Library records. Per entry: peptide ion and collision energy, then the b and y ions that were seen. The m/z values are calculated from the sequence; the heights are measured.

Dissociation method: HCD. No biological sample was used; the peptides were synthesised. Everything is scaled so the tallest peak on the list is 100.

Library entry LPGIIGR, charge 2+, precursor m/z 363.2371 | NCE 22
Mz:175.119; RelativeIntensity:1; assignment:y1+
Mz:211.144; RelativeIntensity:4; assignment:b2+
Mz:229.658; RelativeIntensity:1; assignment:y4++
Mz:232.140; RelativeIntensity:1; assignment:y2+
Mz:258.169; RelativeIntensity:1; assignment:y5++
Mz:268.166; RelativeIntensity:2; assignment:b3+
Mz:306.695; RelativeIntensity:100; assignment:y6++
Mz:345.224; RelativeIntensity:5; assignment:y3+
Mz:381.250; RelativeIntensity:1; assignment:b4+
Mz:458.309; RelativeIntensity:2; assignment:y4+
Mz:494.334; RelativeIntensity:1; assignment:b5+
Mz:515.330; RelativeIntensity:20; assignment:y5+
Mz:612.383; RelativeIntensity:12; assignment:y6+

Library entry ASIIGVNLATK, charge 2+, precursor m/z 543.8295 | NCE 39
Mz:147.113; RelativeIntensity:10; assignment:y1+
Mz:159.076; RelativeIntensity:12; assignment:b2+
Mz:248.160; RelativeIntensity:21; assignment:y2+
Mz:272.160; RelativeIntensity:13; assignment:b3+
Mz:319.198; RelativeIntensity:28; assignment:y3+
Mz:432.282; RelativeIntensity:17; assignment:y4+
Mz:442.266; RelativeIntensity:1; assignment:b5+
Mz:546.325; RelativeIntensity:22; assignment:y5+
Mz:645.393; RelativeIntensity:14; assignment:y6+
Mz:702.414; RelativeIntensity:100; assignment:y7+
Mz:815.499; RelativeIntensity:55; assignment:y8+
Mz:928.583; RelativeIntensity:3; assignment:y9+
Mz:1015.615; RelativeIntensity:1; assignment:y10+

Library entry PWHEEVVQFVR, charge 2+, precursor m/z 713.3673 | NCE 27
Mz:175.119; RelativeIntensity:16; assignment:y1+
Mz:284.139; RelativeIntensity:17; assignment:b2+
Mz:421.198; RelativeIntensity:16; assignment:b3+
Mz:421.256; RelativeIntensity:4; assignment:y3+
Mz:549.314; RelativeIntensity:6; assignment:y4+
Mz:550.241; RelativeIntensity:7; assignment:b4+
Mz:571.801; RelativeIntensity:100; assignment:y9++
Mz:576.777; RelativeIntensity:3; assignment:b9++
Mz:648.383; RelativeIntensity:8; assignment:y5+
Mz:664.841; RelativeIntensity:24; assignment:y10++
Mz:679.283; RelativeIntensity:6; assignment:b5+
Mz:747.451; RelativeIntensity:10; assignment:y6+
Mz:778.352; RelativeIntensity:9; assignment:b6+
Mz:876.494; RelativeIntensity:21; assignment:y7+
Mz:1005.536; RelativeIntensity:33; assignment:y8+
Mz:1142.595; RelativeIntensity:26; assignment:y9+
Mz:1152.547; RelativeIntensity:4; assignment:b9+

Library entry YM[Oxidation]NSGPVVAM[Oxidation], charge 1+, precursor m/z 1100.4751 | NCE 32
Mz:166.053; RelativeIntensity:59; assignment:y1+
Mz:237.090; RelativeIntensity:68; assignment:y2+
Mz:311.106; RelativeIntensity:88; assignment:b2+
Mz:336.159; RelativeIntensity:66; assignment:y3+
Mz:425.149; RelativeIntensity:54; assignment:b3+
Mz:512.181; RelativeIntensity:43; assignment:b4+
Mz:532.280; RelativeIntensity:100; assignment:y5+
Mz:569.202; RelativeIntensity:26; assignment:b5+
Mz:589.301; RelativeIntensity:38; assignment:y6+
Mz:765.324; RelativeIntensity:41; assignment:b7+
Mz:790.376; RelativeIntensity:10; assignment:y8+
Mz:864.392; RelativeIntensity:15; assignment:b8+

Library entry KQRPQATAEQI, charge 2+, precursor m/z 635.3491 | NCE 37
Mz:132.102; RelativeIntensity:16; assignment:y1+
Mz:260.160; RelativeIntensity:14; assignment:y2+
Mz:405.733; RelativeIntensity:15; assignment:b7++
Mz:413.262; RelativeIntensity:19; assignment:b3+
Mz:441.251; RelativeIntensity:26; assignment:b8++
Mz:505.773; RelativeIntensity:59; assignment:b9++
Mz:569.802; RelativeIntensity:17; assignment:b10++
Mz:638.373; RelativeIntensity:20; assignment:b5+
Mz:709.410; RelativeIntensity:14; assignment:b6+
Mz:810.458; RelativeIntensity:15; assignment:b7+
Mz:881.495; RelativeIntensity:41; assignment:b8+
Mz:1010.538; RelativeIntensity:100; assignment:b9+
Mz:1138.596; RelativeIntensity:15; assignment:b10+

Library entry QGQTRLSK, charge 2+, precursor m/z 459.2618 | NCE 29
Mz:147.113; RelativeIntensity:100; assignment:y1+
Mz:186.087; RelativeIntensity:21; assignment:b2+
Mz:234.145; RelativeIntensity:44; assignment:y2+
Mz:314.146; RelativeIntensity:8; assignment:b3+
Mz:347.229; RelativeIntensity:10; assignment:y3+
Mz:366.722; RelativeIntensity:6; assignment:y6++
Mz:386.209; RelativeIntensity:78; assignment:b7++
Mz:503.330; RelativeIntensity:19; assignment:y4+
Mz:604.378; RelativeIntensity:30; assignment:y5+
Mz:684.379; RelativeIntensity:8; assignment:b6+
Mz:771.411; RelativeIntensity:28; assignment:b7+
Mz:789.458; RelativeIntensity:39; assignment:y7+

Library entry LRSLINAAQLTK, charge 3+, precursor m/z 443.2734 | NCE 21
Mz:147.113; RelativeIntensity:8; assignment:y1+
Mz:235.658; RelativeIntensity:3; assignment:b4++
Mz:245.155; RelativeIntensity:4; assignment:y4++
Mz:248.160; RelativeIntensity:12; assignment:y2+
Mz:270.192; RelativeIntensity:1; assignment:b2+
Mz:280.674; RelativeIntensity:5; assignment:y5++
Mz:292.200; RelativeIntensity:5; assignment:b5++
Mz:316.192; RelativeIntensity:7; assignment:y6++
Mz:349.221; RelativeIntensity:15; assignment:b6++
Mz:357.224; RelativeIntensity:3; assignment:b3+
Mz:361.245; RelativeIntensity:22; assignment:y3+
Mz:373.214; RelativeIntensity:20; assignment:y7++
Mz:384.740; RelativeIntensity:18; assignment:b7++
Mz:420.259; RelativeIntensity:5; assignment:b8++
Mz:429.756; RelativeIntensity:2; assignment:y8++
Mz:470.309; RelativeIntensity:100; assignment:b4+
Mz:484.288; RelativeIntensity:2; assignment:b9++
Mz:489.303; RelativeIntensity:51; assignment:y4+
Mz:540.830; RelativeIntensity:1; assignment:b10++
Mz:560.340; RelativeIntensity:70; assignment:y5+
Mz:583.393; RelativeIntensity:67; assignment:b5+
Mz:591.354; RelativeIntensity:2; assignment:b11++
Mz:631.377; RelativeIntensity:57; assignment:y6+
Mz:697.436; RelativeIntensity:29; assignment:b6+
Mz:745.420; RelativeIntensity:73; assignment:y7+
Mz:768.473; RelativeIntensity:14; assignment:b7+
Mz:839.510; RelativeIntensity:4; assignment:b8+
Mz:858.504; RelativeIntensity:1; assignment:y8+
Mz:967.568; RelativeIntensity:2; assignment:b9+

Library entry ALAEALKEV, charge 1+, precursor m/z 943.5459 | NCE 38
Mz:185.128; RelativeIntensity:100; assignment:b2+
Mz:256.166; RelativeIntensity:91; assignment:b3+
Mz:375.224; RelativeIntensity:33; assignment:y3+
Mz:385.208; RelativeIntensity:81; assignment:b4+
Mz:456.245; RelativeIntensity:35; assignment:b5+
Mz:488.308; RelativeIntensity:4; assignment:y4+
Mz:826.467; RelativeIntensity:8; assignment:b8+

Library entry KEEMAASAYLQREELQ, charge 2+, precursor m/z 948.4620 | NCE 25
Mz:147.076; RelativeIntensity:11; assignment:y1+
Mz:258.145; RelativeIntensity:6; assignment:b2+
Mz:260.160; RelativeIntensity:5; assignment:y2+
Mz:387.187; RelativeIntensity:7; assignment:b3+
Mz:518.228; RelativeIntensity:7; assignment:b4+
Mz:589.265; RelativeIntensity:14; assignment:b5+
Mz:660.302; RelativeIntensity:21; assignment:b6+
Mz:674.347; RelativeIntensity:12; assignment:y5+
Mz:689.843; RelativeIntensity:4; assignment:b12++
Mz:747.334; RelativeIntensity:9; assignment:b7+
Mz:754.364; RelativeIntensity:8; assignment:b13++
Mz:802.405; RelativeIntensity:13; assignment:y6+
Mz:818.371; RelativeIntensity:15; assignment:b8+
Mz:818.885; RelativeIntensity:42; assignment:b14++
Mz:875.427; RelativeIntensity:100; assignment:b15++
Mz:915.489; RelativeIntensity:15; assignment:y7+
Mz:981.435; RelativeIntensity:7; assignment:b9+
Mz:1078.553; RelativeIntensity:15; assignment:y8+
Mz:1094.519; RelativeIntensity:7; assignment:b10+
Mz:1149.590; RelativeIntensity:15; assignment:y9+
Mz:1222.577; RelativeIntensity:5; assignment:b11+
Mz:1236.622; RelativeIntensity:21; assignment:y10+
Mz:1307.659; RelativeIntensity:20; assignment:y11+
Mz:1378.696; RelativeIntensity:12; assignment:y12+
Mz:1509.737; RelativeIntensity:5; assignment:y13+

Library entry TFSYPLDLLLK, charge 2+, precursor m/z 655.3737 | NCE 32
Mz:147.113; RelativeIntensity:5; assignment:y1+
Mz:249.123; RelativeIntensity:60; assignment:b2+
Mz:260.197; RelativeIntensity:6; assignment:y2+
Mz:336.155; RelativeIntensity:25; assignment:b3+
Mz:373.281; RelativeIntensity:9; assignment:y3+
Mz:406.268; RelativeIntensity:18; assignment:y7++
Mz:486.365; RelativeIntensity:13; assignment:y4+
Mz:487.800; RelativeIntensity:3; assignment:y8++
Mz:499.219; RelativeIntensity:1; assignment:b4+
Mz:601.392; RelativeIntensity:9; assignment:y5+
Mz:714.476; RelativeIntensity:6; assignment:y6+
Mz:811.529; RelativeIntensity:100; assignment:y7+
Mz:974.592; RelativeIntensity:19; assignment:y8+
Mz:1061.624; RelativeIntensity:66; assignment:y9+
Mz:1208.693; RelativeIntensity:1; assignment:y10+

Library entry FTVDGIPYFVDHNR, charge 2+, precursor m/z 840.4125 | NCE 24
Mz:175.119; RelativeIntensity:1; assignment:y1+
Mz:249.123; RelativeIntensity:4; assignment:b2+
Mz:289.162; RelativeIntensity:1; assignment:y2+
Mz:348.192; RelativeIntensity:1; assignment:b3+
Mz:426.221; RelativeIntensity:5; assignment:y3+
Mz:463.219; RelativeIntensity:4; assignment:b4+
Mz:520.240; RelativeIntensity:5; assignment:b5+
Mz:524.254; RelativeIntensity:11; assignment:y8++
Mz:541.248; RelativeIntensity:4; assignment:y4+
Mz:580.796; RelativeIntensity:1; assignment:y9++
Mz:609.307; RelativeIntensity:6; assignment:y10++
Mz:633.324; RelativeIntensity:7; assignment:b6+
Mz:640.316; RelativeIntensity:3; assignment:y5+
Mz:666.820; RelativeIntensity:2; assignment:y11++
Mz:716.354; RelativeIntensity:6; assignment:y12++
Mz:766.878; RelativeIntensity:1; assignment:y13++
Mz:787.385; RelativeIntensity:4; assignment:y6+
Mz:950.448; RelativeIntensity:2; assignment:y7+
Mz:1040.509; RelativeIntensity:1; assignment:b9+
Mz:1047.501; RelativeIntensity:100; assignment:y8+
Mz:1139.577; RelativeIntensity:1; assignment:b10+
Mz:1160.585; RelativeIntensity:2; assignment:y9+
Mz:1217.606; RelativeIntensity:6; assignment:y10+
Mz:1332.633; RelativeIntensity:4; assignment:y11+
Mz:1391.663; RelativeIntensity:1; assignment:b12+
Mz:1431.702; RelativeIntensity:2; assignment:y12+

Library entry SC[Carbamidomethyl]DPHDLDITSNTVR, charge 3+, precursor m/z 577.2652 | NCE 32
Mz:175.119; RelativeIntensity:14; assignment:y1+
Mz:248.070; RelativeIntensity:23; assignment:b2+
Mz:274.187; RelativeIntensity:7; assignment:y2+
Mz:288.659; RelativeIntensity:2; assignment:y5++
Mz:299.108; RelativeIntensity:1; assignment:b5++
Mz:339.182; RelativeIntensity:5; assignment:y6++
Mz:356.621; RelativeIntensity:6; assignment:b6++
Mz:363.097; RelativeIntensity:15; assignment:b3+
Mz:375.235; RelativeIntensity:15; assignment:y3+
Mz:395.725; RelativeIntensity:1; assignment:y7++
Mz:413.163; RelativeIntensity:2; assignment:b7++
Mz:460.150; RelativeIntensity:1; assignment:b4+
Mz:470.677; RelativeIntensity:19; assignment:b8++
Mz:489.278; RelativeIntensity:38; assignment:y4+
Mz:527.219; RelativeIntensity:2; assignment:b9++
Mz:576.310; RelativeIntensity:100; assignment:y5+
Mz:577.743; RelativeIntensity:5; assignment:b10++
Mz:597.209; RelativeIntensity:5; assignment:b5+
Mz:635.823; RelativeIntensity:29; assignment:y11++
Mz:677.358; RelativeIntensity:100; assignment:y6+
Mz:684.349; RelativeIntensity:30; assignment:y12++
Mz:712.236; RelativeIntensity:10; assignment:b6+
Mz:741.863; RelativeIntensity:4; assignment:y13++
Mz:790.442; RelativeIntensity:17; assignment:y7+
Mz:821.878; RelativeIntensity:4; assignment:y14++
Mz:825.320; RelativeIntensity:7; assignment:b7+
Mz:905.469; RelativeIntensity:16; assignment:y8+
Mz:940.346; RelativeIntensity:56; assignment:b8+
Mz:1018.553; RelativeIntensity:9; assignment:y9+
Mz:1053.431; RelativeIntensity:12; assignment:b9+
Mz:1133.580; RelativeIntensity:14; assignment:y10+
Mz:1154.478; RelativeIntensity:1; assignment:b10+
Mz:1270.639; RelativeIntensity:1; assignment:y11+